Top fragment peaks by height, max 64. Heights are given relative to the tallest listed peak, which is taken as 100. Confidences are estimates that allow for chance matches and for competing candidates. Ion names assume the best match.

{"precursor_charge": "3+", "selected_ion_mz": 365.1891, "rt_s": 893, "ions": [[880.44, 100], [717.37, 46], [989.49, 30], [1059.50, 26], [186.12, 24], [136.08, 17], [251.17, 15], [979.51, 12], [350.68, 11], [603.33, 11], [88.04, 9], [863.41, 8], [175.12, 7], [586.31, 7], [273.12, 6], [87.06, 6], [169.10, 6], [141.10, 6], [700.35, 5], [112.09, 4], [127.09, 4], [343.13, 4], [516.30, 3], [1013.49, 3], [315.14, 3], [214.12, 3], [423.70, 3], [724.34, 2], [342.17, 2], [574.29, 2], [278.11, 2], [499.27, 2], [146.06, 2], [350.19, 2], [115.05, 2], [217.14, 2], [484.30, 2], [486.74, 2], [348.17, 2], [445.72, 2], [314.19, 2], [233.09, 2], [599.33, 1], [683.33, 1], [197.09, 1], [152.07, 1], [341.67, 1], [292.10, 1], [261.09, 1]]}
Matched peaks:
y1 +R	175.12
y4 +GQR	516.30
y5 +S	603.33
y6 +N	717.37
y7 +Y	880.44
y8 +V	979.51
b2 +NV	214.12
y2-NH3	314.19
y4-NH3	499.27
y5-NH3	586.31
y6-NH3	700.35
y6-H2O 2+	350.19
y6-NH3 2+	350.68
y7-NH3	863.41
b2-NH3	197.09
a1	87.06
a2	186.12
int. YN	278.11
immonium R-NH3	112.09
immonium Y	136.08
Call: NVYNSGQRR, 0.99
Theoretical neutral mass: 1092.5425 Da | Bonds covered: 6 of 8 | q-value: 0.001 | From protein: Heterogeneous nuclear ribonucleoprotein U-like protein 2 (HNRNPUL2, Q1KMD3) | Position in protein: 539-547 | Measured neutral mass: 1092.545 Da

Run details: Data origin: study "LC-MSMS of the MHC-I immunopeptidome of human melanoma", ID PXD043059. The sample material stems from Homo sapiens. Conditions of this sample: extract: MHC class I immunoprecipitated peptides. The workflow contained no protease digestion step. Data were collected on orbitrap.